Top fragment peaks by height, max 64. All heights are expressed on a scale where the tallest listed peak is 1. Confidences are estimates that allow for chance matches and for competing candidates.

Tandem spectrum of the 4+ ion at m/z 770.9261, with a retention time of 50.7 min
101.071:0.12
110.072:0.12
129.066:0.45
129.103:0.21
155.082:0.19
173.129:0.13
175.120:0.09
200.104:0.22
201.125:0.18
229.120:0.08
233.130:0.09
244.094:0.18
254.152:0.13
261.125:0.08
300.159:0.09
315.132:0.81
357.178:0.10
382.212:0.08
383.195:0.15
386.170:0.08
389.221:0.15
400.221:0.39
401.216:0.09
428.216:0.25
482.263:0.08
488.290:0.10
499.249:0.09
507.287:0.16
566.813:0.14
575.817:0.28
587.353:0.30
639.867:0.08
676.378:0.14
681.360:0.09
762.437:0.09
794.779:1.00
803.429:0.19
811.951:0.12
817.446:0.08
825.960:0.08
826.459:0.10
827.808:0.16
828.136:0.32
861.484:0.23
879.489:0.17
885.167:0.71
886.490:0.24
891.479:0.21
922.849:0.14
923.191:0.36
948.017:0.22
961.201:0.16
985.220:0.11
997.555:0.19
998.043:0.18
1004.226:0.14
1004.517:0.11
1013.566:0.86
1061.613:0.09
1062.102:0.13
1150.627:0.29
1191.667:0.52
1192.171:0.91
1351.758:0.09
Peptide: AGADIATVPYKVLMQMLKHPLTDIGIER [99%]
Elemental formula: C138H230N36O39S2 | Monoisotopic mass: 3079.6562 Da | Intensity explained: 82% | Stretches of unproven order: A1-G2, P9-Y10, Q15-L17, P20-L21, T22-D23, I24-E27
Identified fragments: 101.071 = a2, 110.072 = immonium H, 129.066 = b2, 173.129 = int(TV-CO), 175.120 = y1, 200.104 = b3, 201.125 = int(TV), 229.120 = int(DI), 233.130 = int(PY-CO), 244.094 = int(GAD), 261.125 = int(PY), 300.159 = int(ADI), 315.132 = b4, 357.178 = int(GADI), 389.221 = int(PYK), 400.221 = y3-NH3, 428.216 = b5, 488.290 = int(VPYK), 499.249 = b6, 507.287 = y9^2+, 566.813 = y10-H2O^2+, 575.817 = y10^2+, 587.353 = y5, 639.867 = y11^2+, 681.360 = b8-H2O, 794.779 = y20^3+, 803.429 = y7, 817.446 = y14-NH3^2+, 825.960 = y14^2+, 826.459 = y14^2+ iso1, 827.808 = y21^3+, 828.136 = y21^3+ iso1, 861.484 = y22^3+, 885.167 = y23^3+, 891.479 = y15^2+, 922.849 = y24^3+, 923.191 = y24^3+ iso1, 948.017 = y16^2+, 961.201 = y25^3+, 997.555 = y17^2+, 1013.566 = y9, 1061.613 = y18^2+, 1150.627 = y10, 1191.667 = y20^2+, 1192.171 = y20^2+ iso1

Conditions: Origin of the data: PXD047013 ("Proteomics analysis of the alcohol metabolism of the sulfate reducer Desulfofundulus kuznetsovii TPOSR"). The sample was taken from Desulfofundulus sp. TPOSR. Recorded for this sample: strain: TPOSR (DSM 110707); genome: GCF_011393055.1; material: cells; treatment: lactate (20 mM) as electron donor; time: mid-exponential phase. Protease for the digest: trypsin. The peptide ions were fragmented by HCD; the mass spectrometer was Orbitrap Exploris 480.